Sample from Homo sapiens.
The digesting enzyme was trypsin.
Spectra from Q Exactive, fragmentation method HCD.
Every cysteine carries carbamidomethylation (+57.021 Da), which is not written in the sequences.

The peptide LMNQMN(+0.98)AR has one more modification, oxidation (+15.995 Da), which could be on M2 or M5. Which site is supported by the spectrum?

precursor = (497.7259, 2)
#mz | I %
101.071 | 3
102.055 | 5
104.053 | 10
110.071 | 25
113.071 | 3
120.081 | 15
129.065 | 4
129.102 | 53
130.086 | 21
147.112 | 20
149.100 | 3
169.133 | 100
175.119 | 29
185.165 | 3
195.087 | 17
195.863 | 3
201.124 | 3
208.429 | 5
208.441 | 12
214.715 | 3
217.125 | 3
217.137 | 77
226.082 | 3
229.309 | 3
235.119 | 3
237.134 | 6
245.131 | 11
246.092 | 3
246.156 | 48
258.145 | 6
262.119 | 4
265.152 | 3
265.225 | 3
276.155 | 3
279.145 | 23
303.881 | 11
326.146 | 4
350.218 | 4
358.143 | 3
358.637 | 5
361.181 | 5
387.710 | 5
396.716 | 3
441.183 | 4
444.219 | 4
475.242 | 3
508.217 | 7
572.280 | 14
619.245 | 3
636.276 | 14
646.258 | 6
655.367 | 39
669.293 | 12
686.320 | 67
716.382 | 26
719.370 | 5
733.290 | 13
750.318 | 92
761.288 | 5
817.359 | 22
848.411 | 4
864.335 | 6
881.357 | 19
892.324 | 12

LMNQM(+15.99)N(+0.98)AR, with M5 as the site. b2 at 245.131, y5 at 636.276 and y6 at 750.318: consistent with M5, not with M2.

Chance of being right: 0.99
Assigned peaks: 175.119 y1 | 246.156 y2 | 361.181 y3 | 508.217 y4 | 636.276 y5 | 750.318 y6 | 881.357 y7 | 441.183 y7 2+ | 245.131 b2 | 444.219 y4-CH4SO | 572.280 y5-CH4SO | 619.245 y5-NH3 | 686.320 y6-CH4SO | 733.290 y6-NH3 | 817.359 y7-CH4SO | 864.335 y7-NH3 | 217.137 a2 | 101.071 Q immonium | 104.053 M immonium